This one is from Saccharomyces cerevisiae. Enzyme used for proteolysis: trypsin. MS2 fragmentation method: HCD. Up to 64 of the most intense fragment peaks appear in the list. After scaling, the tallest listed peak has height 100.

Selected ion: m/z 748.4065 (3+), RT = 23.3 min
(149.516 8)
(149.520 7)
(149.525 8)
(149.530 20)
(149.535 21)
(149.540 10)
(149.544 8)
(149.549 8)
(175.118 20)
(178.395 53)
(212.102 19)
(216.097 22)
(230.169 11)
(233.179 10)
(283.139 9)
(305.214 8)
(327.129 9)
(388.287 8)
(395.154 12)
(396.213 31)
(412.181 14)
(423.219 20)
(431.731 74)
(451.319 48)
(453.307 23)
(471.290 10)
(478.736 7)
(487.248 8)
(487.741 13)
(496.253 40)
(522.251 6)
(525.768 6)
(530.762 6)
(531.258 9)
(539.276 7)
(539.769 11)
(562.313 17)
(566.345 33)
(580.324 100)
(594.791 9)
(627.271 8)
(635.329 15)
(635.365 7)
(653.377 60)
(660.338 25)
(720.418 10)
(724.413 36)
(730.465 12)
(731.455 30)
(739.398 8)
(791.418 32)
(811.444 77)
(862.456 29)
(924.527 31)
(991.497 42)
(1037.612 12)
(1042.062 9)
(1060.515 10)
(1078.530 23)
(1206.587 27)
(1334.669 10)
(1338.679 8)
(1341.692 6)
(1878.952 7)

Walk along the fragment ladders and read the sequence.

With m/z 748.4065 and charge 3+, the precursor has a neutral mass of 2242.198 Da.

From a start of water plus a proton (19.018), the y ions read from the C-terminal end:
y1 451.319: +432.301 = K(+304.21)
y2 566.345: +115.026 = D
y3 653.377: +87.032 = S
y4 724.413: +71.036 = A
y5 811.444: +87.031 = S
y6 924.527: +113.083 = L/I
y7 1037.612: +113.085 = L/I
Delta (MH+ - last y): 1205.59 = a stretch that the mass alone does not identify

b ions read from the N-terminal end; the starting point is a proton (1.007):
b 580.324: +579.317 = a gap (could be F + Q, or M(+15.99) + Q, after taking off the terminal +304.21, in either order)
b 791.418: +211.094 = a gap (could be N + P, in either order)
b 862.456: +71.038 = A
b 991.497: +129.041 = E
b 1078.530: +87.033 = S
b 1206.587: +128.057 = Q

Together the steps give {579.317}{211.094}AESQLLSASDK[+304.2071], with each open stretch written as its mass. I and L are not distinguished.

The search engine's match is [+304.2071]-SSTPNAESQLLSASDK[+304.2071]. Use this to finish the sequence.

[+304.2071]-SST weighs 579.319, for the gap of 579.317.
PN weighs 211.096, for the gap of 211.094.
Its calculated mass is 2242.194 Da, and the precursor gives 2242.198.

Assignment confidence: high
Marked peaks:
mz,ion
451.319,y1
566.345,y2
653.377,y3
724.413,y4
811.444,y5
924.527,y6
1037.612,y7
580.324,b3
791.418,b5
862.456,b6
991.497,b7
1078.530,b8
1206.587,b9
635.365,y3-H2O
562.313,b3-H2O
1060.515,b8-H2O
212.102,internal-PN
216.097,internal-SQ
283.139,internal-PNA
412.181,internal-PNAE
627.271,internal-PNAESQ
305.214,cleaved tag